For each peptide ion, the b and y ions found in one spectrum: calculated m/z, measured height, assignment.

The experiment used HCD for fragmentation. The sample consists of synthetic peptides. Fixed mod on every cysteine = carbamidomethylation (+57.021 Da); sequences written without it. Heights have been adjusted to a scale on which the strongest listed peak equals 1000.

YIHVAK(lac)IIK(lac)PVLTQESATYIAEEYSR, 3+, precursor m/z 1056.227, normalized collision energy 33
(175.12 457) y1
(262.15 144) y2
(414.21 384) b3
(425.21 247) y3
(513.28 326) b4
(554.26 390) y4
(584.32 229) b5
(605.86 118) b9(2+)
(683.30 253) y5
(754.34 718) y6
(784.44 905) b6
(867.42 459) y7
(897.52 1000) b7
(1010.60 761) b8
(1030.48 521) y8
(1131.53 636) y9
(1202.57 393) y10
(1210.72 666) b9
(1289.60 894) y11
(1418.64 444) y12
(1546.70 228) y13
(1647.75 374) y14
(1760.83 120) y15

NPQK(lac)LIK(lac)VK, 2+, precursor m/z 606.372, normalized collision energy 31
(147.11 833) y1
(212.10 315) b2
(246.18 401) y2
(340.16 299) b3
(436.79 50) y6(2+)
(446.30 738) y3
(500.82 95) y7(2+)
(540.28 140) b4
(549.35 1000) y8(2+)
(559.38 497) y4
(653.36 96) b5
(672.47 585) y5
(766.45 41) b6
(872.58 519) y6
(966.56 35) b7
(1000.64 115) y7
(1065.63 21) b8
(1097.69 17) y8

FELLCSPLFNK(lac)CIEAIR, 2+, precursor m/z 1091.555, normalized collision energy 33
(175.12 264) y1
(277.12 1000) b2
(288.20 587) y2
(359.24 167) y3
(390.20 490) b3
(488.28 98) y4
(503.29 44) b4
(601.37 60) y5
(716.88 218) y11(2+)
(1004.50 20) b16(2+)

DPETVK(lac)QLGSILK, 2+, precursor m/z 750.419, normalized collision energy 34
(147.11 411) y1
(213.09 429) b2
(260.20 247) y2
(342.13 431) b3
(373.28 76) y3
(443.18 305) b4
(460.31 130) y4
(479.80 29) y8(2+)
(517.33 420) y5
(542.25 119) b5
(630.42 375) y6
(692.91 62) y12(2+)
(742.36 128) b6
(758.48 316) y7
(870.42 54) b7
(958.59 1000) y8
(983.50 40) b8
(1057.66 528) y9
(1158.71 520) y10
(1287.75 196) y11

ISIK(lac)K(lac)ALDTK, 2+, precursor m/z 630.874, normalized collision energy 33
(147.11 445) y1
(201.12 946) b2
(248.16 561) y2
(314.21 211) b3
(363.19 314) y3
(474.27 247) y7(2+)
(476.27 214) y4
(514.32 124) b4
(530.82 213) y8(2+)
(547.31 515) y5
(747.42 981) y6
(947.54 1000) y7
(1060.62 355) y8
(1147.66 595) y9

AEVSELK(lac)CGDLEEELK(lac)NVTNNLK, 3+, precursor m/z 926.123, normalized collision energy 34
(147.11 388) y1
(201.09 545) b2
(260.20 173) y2
(300.16 224) b3
(374.24 167) y3
(387.19 86) b4
(488.28 391) y4
(516.23 133) b5
(589.33 699) y5
(629.31 127) b6
(688.40 339) y6
(802.44 1000) y7
(829.43 225) b7
(894.45 85) y15(2+)
(1002.56 596) y8
(1115.64 284) y9
(1244.68 184) y10
(1373.73 146) y11

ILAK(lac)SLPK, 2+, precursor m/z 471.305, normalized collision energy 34
(147.11 283) y1
(227.18 226) b2
(244.17 698) y2
(357.25 90) y3
(414.76 30) y7(2+)
(444.28 195) y4
(585.36 44) b5
(644.40 210) y5
(715.43 1000) y6
(828.52 426) y7

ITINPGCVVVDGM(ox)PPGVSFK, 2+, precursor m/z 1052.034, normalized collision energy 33
(147.11 85) y1
(215.14 164) b2
(294.18 47) y2
(328.22 24) b3
(381.21 105) y3
(442.27 45) b4
(480.28 28) y4
(537.30 29) y5
(634.36 138) y6
(731.41 1000) y7
(935.47 117) y9
(1050.49 86) y10
(1149.56 75) y11
(1248.63 90) y12
(1347.70 30) y13

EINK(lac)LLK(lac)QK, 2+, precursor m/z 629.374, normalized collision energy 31
(147.11 494) y1
(243.13 631) b2
(275.17 382) y2
(392.23 6) b6(2+)
(451.29 46) y6(2+)
(475.29 1000) y3
(508.31 144) y7(2+)
(557.29 214) b4
(588.37 841) y4
(670.38 82) b5
(701.46 896) y5
(783.46 22) b6
(901.57 249) y6
(983.58 9) b7
(1015.61 302) y7
(1128.70 2) y8